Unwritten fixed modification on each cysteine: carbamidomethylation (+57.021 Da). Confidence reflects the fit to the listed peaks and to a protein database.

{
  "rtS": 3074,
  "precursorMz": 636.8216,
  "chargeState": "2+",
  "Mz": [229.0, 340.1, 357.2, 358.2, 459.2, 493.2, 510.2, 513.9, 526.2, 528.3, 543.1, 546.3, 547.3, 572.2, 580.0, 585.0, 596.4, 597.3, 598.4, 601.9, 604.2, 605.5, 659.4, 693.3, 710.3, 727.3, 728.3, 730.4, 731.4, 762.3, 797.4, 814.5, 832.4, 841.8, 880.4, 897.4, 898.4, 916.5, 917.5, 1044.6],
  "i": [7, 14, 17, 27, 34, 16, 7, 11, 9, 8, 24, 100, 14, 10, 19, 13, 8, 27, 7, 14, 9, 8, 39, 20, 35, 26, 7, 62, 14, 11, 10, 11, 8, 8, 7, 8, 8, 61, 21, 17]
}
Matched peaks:
358.2  y3 +PNK
459.2  y4 +T
546.3  y5 +S
659.4  y6 +I
730.4  y7 +A
916.5  y8 +W
1044.6  y9 +Q
580.0  y10(2+) +N
229.0  b2 +NN
357.2  b3 +Q
543.1  b4 +W
727.3  b6 +AI
814.5  b7 +S
528.3  y5-H2O
513.9  y9-H2O(2+)
340.1  b3-NH3
526.2  b4-NH3
596.4  b5-H2O
597.3  b5-NH3
710.3  b6-NH3
797.4  b7-NH3
897.4  b8-H2O
898.4  b8-NH3
547.3  y5 13C
598.4  b5-NH3 13C
728.3  b6 13C
731.4  y7 13C
917.5  y8 13C
Top hit: NNQWAISTPNK - almost certain, 99%
Explained intensity: 83% | From protein: Pyruvate dehydrogenase E1 component subunit alpha (pdhA, Q601D7) | Protein's organism: Mesomycoplasma hyopneumoniae | Measured neutral mass: 1271.629 Da | Residues the ladder does not order: P9-K11

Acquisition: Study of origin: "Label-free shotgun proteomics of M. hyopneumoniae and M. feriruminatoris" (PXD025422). Species in the dataset: Mesomycoplasma hyopneumoniae 232 and Mycoplasma feriruminatoris. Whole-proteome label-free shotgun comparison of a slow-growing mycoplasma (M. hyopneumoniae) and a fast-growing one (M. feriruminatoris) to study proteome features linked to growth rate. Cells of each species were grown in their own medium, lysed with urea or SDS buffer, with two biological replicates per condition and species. Experimental condition: strain: 232; material: cells; medium: Hayflick medium without glucose with 0.5% sodium pyruvate; time: 48 h growth. Digestion of the proteins employed trypsin. Which instrument and fragmentation? LTQ Orbitrap Velos and CID. Fragment m/z values are accurate only to about 0.5.